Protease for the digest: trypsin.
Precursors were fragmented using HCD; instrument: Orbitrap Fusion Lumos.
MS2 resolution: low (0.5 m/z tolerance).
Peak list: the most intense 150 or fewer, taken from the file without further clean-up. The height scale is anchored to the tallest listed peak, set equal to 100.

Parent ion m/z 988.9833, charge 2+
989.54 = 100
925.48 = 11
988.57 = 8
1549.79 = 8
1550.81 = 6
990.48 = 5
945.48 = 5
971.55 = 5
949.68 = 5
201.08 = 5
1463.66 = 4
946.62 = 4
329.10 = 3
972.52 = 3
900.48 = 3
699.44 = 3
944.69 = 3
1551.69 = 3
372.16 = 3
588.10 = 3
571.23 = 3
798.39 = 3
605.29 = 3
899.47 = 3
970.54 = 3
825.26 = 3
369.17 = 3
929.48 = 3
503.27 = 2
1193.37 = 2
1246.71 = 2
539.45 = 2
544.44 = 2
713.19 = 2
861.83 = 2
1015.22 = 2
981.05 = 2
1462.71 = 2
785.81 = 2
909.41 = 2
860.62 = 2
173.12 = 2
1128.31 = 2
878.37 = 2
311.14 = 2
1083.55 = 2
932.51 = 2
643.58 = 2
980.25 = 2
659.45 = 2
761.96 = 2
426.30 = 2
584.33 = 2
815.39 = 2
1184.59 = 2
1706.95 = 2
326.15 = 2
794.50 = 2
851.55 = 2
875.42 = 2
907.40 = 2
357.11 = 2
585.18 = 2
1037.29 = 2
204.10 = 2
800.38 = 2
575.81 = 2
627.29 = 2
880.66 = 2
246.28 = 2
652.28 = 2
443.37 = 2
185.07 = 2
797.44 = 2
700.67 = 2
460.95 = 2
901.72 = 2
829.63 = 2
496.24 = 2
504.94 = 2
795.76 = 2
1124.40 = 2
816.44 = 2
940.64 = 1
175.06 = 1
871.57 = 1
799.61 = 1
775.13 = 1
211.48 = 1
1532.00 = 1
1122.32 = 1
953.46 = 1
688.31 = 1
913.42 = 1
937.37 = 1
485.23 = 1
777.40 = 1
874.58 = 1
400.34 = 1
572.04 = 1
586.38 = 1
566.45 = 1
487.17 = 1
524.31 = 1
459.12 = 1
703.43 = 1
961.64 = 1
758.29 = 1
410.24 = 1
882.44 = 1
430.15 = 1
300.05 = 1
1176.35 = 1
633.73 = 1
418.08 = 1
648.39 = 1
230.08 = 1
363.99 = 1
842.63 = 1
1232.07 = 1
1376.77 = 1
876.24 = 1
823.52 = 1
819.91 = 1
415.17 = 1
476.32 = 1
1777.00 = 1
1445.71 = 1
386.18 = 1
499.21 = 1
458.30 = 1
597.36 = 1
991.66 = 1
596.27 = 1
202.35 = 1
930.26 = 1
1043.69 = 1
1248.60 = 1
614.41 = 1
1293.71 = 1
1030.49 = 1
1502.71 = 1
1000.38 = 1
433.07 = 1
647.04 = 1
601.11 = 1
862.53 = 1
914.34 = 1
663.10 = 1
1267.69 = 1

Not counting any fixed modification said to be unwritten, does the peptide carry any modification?
Nope.

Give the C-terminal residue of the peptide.
That is lysine (K).

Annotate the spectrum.
y2+ 204.10
y6+ 699.44
y7+ 798.39
y8+ 899.47
y9+ 970.54
y10+ 1083.55
y11+ 1246.71
y13+ 1462.71
y14+ 1549.79
y17+ 1777.00
b2+ 201.08
b4+ 329.10
y8-NH3+ 882.44
y9-NH3+ 953.46
y13-NH3+ 1445.71
b4-H2O+ 311.14
b5-H2O+ 410.24
a2+ 173.12
a5+ 400.34
a8+ 703.43
precursor-H2O++ 980.25
y14+ 13C 1550.81

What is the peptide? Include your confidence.
TVAGVSSEYLATVDHQDGK 0.99

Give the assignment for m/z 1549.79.
m/z 1549.79 represents y14+, namely the last 14 residues (SSEYLATVDHQDGK), charge 1+.

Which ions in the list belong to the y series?
y2, y6, y7, y8, y9, y10, y11, y13, y14 and y17.

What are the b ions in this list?
b2 and b4.